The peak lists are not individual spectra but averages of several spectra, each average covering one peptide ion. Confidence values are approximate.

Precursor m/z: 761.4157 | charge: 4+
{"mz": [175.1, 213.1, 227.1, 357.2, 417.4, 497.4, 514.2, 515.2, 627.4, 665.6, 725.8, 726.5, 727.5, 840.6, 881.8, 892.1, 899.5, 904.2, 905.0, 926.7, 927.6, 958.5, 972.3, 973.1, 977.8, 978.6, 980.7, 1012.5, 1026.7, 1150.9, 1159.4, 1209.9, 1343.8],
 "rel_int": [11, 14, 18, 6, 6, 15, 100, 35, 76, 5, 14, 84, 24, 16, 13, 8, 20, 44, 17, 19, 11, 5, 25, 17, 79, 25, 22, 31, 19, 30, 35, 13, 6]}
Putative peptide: DQIDAIYHQTGVRPLVFYSIVLPEIR
Confidence: highly likely
PTMs: none | Monoisotopic mass: 3041.6338 Da | Protein's organism: Escherichia coli | Order not fixed by the main ion series: D1-I3, D4-V16, S19-I20, E24-I25
Marked peaks: 175.1 -> y1+; 227.1 -> b2-NH3+; 357.2 -> b3+; 417.4 -> y3+; 497.4 -> y4-NH3+; 514.2 -> y4+; 515.2 -> y4+ M+1; 627.4 -> y5+; 726.5 -> y6+; 727.5 -> y6+ M+1; 892.1 -> y15-H2O++; 904.2 -> b16++; 926.7 -> y8+; 927.6 -> y8+ M+1; 977.8 -> b17++; 1159.4 -> b20++; 1343.8 -> y23++

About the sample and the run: Species: Escherichia coli. Spectra were acquired by HCD fragmentation. The fragment scans are low resolution (about ±0.5 m/z).